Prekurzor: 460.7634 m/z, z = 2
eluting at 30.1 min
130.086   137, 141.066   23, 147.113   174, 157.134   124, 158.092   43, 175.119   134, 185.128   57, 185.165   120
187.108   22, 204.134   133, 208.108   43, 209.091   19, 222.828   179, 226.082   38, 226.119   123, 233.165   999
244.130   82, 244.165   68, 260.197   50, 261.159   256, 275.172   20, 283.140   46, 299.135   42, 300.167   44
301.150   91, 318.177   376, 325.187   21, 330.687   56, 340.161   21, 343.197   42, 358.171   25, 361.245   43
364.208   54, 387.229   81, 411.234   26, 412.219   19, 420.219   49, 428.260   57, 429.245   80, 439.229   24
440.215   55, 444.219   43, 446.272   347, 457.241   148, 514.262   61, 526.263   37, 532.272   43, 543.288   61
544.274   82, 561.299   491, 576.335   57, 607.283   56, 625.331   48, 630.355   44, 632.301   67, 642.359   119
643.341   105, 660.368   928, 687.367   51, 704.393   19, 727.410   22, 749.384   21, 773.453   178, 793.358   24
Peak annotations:
147.113	y1
204.134	y2
318.177	y3
446.272	y4
561.299	y5
660.368	y6
330.687	y6 2+
773.453	y7
387.229	y7 2+
261.159	b2
130.086	y1-NH3
187.108	y2-NH3
300.167	y3-H2O
301.150	y3-NH3
428.260	y4-H2O
429.245	y4-NH3
543.288	y5-H2O
544.274	y5-NH3
642.359	y6-H2O
643.341	y6-NH3
457.241	b4-H2O
233.165	a2
244.130	internal-DK
343.197	internal-VDK
358.171	internal-DKN
Rank 1: FLVDKNGK
Probability: 99%
Molecular formula: C42H69N11O12; Calculated monoisotopic mass: 919.5127 Da; Precursor mass error: -0.5 ppm; Explained intensity: 72%; Bonds covered: 7 of 7; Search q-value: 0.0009; From protein: Glutathione peroxidase (KK1_046315, A0A151QRF3); Residues: 205-212; Order not shown by the fragments: none

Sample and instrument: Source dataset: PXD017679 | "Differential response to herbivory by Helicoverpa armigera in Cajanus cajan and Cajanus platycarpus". The biological source of the sample is Cajanus cajan. Sample details: material: leaf. The digest was prepared with trypsin. Tandem mass spectra were obtained on Q Exactive HF.